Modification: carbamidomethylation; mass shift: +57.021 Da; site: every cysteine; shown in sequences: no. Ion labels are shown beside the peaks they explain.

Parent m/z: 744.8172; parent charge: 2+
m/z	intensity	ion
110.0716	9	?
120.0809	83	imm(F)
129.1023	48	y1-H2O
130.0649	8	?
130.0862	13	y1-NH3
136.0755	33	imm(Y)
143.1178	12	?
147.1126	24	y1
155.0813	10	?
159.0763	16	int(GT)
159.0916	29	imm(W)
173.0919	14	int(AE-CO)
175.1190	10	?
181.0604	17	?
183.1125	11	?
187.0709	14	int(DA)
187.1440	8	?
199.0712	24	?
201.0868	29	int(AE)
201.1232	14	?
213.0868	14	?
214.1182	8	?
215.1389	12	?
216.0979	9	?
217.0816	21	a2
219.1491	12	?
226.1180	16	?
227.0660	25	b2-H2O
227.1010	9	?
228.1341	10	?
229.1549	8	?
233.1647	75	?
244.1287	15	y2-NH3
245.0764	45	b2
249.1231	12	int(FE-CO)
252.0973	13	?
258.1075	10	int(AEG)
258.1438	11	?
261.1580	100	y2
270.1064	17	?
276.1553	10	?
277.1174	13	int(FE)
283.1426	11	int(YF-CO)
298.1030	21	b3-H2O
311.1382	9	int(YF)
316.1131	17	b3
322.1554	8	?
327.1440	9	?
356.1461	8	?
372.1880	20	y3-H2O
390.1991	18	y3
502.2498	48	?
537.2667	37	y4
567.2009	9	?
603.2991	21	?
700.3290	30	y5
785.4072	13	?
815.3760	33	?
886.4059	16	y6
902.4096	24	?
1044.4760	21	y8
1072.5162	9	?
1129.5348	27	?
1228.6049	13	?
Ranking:
* EDAEGTWYFENK (near certain)
Modifications: none
Molecular formula: C67H89N15O24
Calculated mass: 1487.6205 Da
Mass error: -0.4 ppm
Cleavages seen: 9 of 11
Order not shown by the fragments: E1-D2, G5-T6
Further peaks fit a co-eluting peptide: IFVGGLSPDTPEEK, charge 2, m/z 744.88; its peaks: y2 276.1553, y4 502.2498, y5 603.2991, y7 815.3760, y8 902.4096, y10 1072.5162, y11 1129.5348, y12 1228.6049

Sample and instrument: The sample was prepared from Danio rerio. Recorded for this sample: material: whole larvae; time: 6 days post fertilization. Digestion enzyme: trypsin. Data were collected on Q Exactive.